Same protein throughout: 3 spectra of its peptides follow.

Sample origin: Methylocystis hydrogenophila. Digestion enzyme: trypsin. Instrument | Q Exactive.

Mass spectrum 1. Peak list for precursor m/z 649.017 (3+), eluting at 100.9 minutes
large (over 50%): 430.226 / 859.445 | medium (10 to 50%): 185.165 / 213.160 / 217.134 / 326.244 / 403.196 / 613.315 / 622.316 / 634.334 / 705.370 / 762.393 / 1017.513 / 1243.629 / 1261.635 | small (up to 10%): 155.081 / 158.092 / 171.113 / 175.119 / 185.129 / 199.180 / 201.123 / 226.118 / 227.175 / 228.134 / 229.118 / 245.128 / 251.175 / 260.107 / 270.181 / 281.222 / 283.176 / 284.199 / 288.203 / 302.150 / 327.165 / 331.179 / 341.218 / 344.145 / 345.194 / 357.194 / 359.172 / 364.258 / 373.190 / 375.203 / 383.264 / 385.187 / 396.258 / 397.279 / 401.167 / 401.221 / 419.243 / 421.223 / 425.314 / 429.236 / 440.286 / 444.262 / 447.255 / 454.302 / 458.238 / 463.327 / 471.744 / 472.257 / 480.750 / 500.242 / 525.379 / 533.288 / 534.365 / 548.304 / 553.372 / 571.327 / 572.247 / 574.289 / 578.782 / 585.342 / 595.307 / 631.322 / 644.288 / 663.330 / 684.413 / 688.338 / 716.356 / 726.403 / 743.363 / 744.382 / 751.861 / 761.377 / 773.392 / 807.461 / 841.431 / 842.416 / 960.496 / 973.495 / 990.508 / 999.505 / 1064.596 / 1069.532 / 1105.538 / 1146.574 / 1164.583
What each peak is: 155.081 -> internal PG, 158.092 -> y1-NH3, 171.113 -> internal VA, 175.119 -> y1, 185.165 -> a2, 199.180 -> internal II-CO, 213.160 -> b2, 217.134 -> internal PF-CO, 226.118 -> internal PGA, 227.175 -> internal II, 228.134 -> internal VAG, 245.128 -> internal PF, 260.107 -> internal AGM, 284.199 -> internal IVA, 288.203 -> y2, 302.150 -> internal PFG, 326.244 -> b3, 327.165 -> internal TPGA, 341.218 -> internal IVAG, 359.172 -> internal NMI, 373.190 -> y7-NH3++, 397.279 -> internal IIVA, 403.196 -> internal PFGT, 419.243 -> y3, 421.223 -> y8-H2O++, 425.314 -> b4, 430.226 -> y8++, 471.744 -> y9-H2O++, 480.750 -> y9++, 525.379 -> a6, 533.288 -> y4, 553.372 -> b6, 572.247 -> internal PGATNM, 622.316 -> y12-H2O++, 631.322 -> y12++, 634.334 -> y5, 684.413 -> b7, 688.338 -> y6-NH3, 705.370 -> y6, 744.382 -> y7-H2O, 751.861 -> y15-H2O++, 762.393 -> y7, 841.431 -> y8-H2O, 842.416 -> y8-NH3, 859.445 -> y8, 960.496 -> y9, 999.505 -> y10-H2O, 1017.513 -> y10, 1146.574 -> y11-H2O, 1164.583 -> y11, 1243.629 -> y12-H2O, 1261.635 -> y12
Suggested sequence: VIIVAGMPFGTPGATNMIR [high, 99%]

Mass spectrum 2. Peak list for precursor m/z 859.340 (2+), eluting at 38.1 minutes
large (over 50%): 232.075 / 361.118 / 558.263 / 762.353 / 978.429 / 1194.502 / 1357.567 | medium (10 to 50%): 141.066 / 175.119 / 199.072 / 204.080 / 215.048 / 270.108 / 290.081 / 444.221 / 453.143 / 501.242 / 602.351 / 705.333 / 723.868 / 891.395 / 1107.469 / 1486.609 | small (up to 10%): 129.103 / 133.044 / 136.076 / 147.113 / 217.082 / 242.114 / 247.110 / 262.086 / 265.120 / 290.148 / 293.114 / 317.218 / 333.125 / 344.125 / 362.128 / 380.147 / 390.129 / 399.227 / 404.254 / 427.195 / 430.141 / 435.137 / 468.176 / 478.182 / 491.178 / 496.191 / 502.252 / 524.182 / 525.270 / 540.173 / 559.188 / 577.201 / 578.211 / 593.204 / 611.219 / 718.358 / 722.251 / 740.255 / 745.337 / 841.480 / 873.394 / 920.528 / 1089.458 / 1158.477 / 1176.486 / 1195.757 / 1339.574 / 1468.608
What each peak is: 133.044 -> Imm-C(cam), 136.076 -> Imm-Y, 175.119 -> y1, 199.072 -> internal SE-H2O, 204.080 -> a2, 217.082 -> internal SE, 232.075 -> b2, 262.086 -> internal C(+57.02)E-CO, 265.120 -> internal EY-CO, 270.108 -> internal PGD, 290.081 -> internal C(+57.02)E, 290.148 -> y2, 293.114 -> internal EY, 333.125 -> a3, 361.118 -> b3, 380.147 -> internal EYS, 427.195 -> y4-NH3, 435.137 -> internal C(+57.02)EY-H2O, 444.221 -> y4, 453.143 -> internal C(+57.02)EY, 501.242 -> y5, 524.182 -> b4, 540.173 -> internal C(+57.02)EYS, 558.263 -> y6, 593.204 -> b5-H2O, 611.219 -> b5, 705.333 -> y7, 722.251 -> b6-H2O, 740.255 -> b6, 762.353 -> y8, 891.395 -> y9, 978.429 -> y10, 1089.458 -> y11-H2O, 1107.469 -> y11, 1176.486 -> y12-H2O, 1194.502 -> y12, 1357.567 -> y13, 1468.608 -> y14-H2O, 1486.609 -> y14
Suggested sequence: AC(+57.02)EYSESEGFGGPGDR [high, 99%]

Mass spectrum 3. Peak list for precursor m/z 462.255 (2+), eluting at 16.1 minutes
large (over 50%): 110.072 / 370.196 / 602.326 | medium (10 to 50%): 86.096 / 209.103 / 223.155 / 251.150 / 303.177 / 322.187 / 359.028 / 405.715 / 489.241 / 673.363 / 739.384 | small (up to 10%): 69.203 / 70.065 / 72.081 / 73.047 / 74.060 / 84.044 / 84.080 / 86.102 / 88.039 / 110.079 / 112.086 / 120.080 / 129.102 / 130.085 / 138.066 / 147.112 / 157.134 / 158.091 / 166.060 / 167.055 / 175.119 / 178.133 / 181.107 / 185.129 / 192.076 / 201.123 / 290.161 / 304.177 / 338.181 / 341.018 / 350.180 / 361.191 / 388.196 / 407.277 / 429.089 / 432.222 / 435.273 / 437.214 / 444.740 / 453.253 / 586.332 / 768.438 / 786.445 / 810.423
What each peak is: 84.044 -> Imm-E-H2O, 86.096 -> Imm-L/I, 110.072 -> Imm-H, 112.086 -> Imm-R-NH3, 157.134 -> a2, 158.091 -> y1-NH3, 175.119 -> y1, 181.107 -> internal AH-CO, 185.129 -> b2, 209.103 -> internal AH, 223.155 -> internal HL-CO, 251.150 -> internal HL, 303.177 -> y2, 304.177 -> b3-H2O, 322.187 -> b3, 361.191 -> y6-H2O++, 370.196 -> y6++, 405.715 -> y7++, 407.277 -> a4, 432.222 -> y3, 435.273 -> b4, 437.214 -> internal HLGE, 453.253 -> p-H2O++, 489.241 -> y4, 602.326 -> y5, 739.384 -> y6, 810.423 -> y7
Suggested sequence: IAHLGEQR [high, 99%]

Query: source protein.
Pyruvate kinase (pyk, A0A3G8M4A2, Methylocystis rosea).

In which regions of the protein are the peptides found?
ACEYSESEGFGGPGDR (433-448), VIIVAGMPFGTPGATNMIR (449-467), IAHLGEQR (468-475).

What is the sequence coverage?
Residues covered: 43; residues in the protein: 480; coverage: 9%.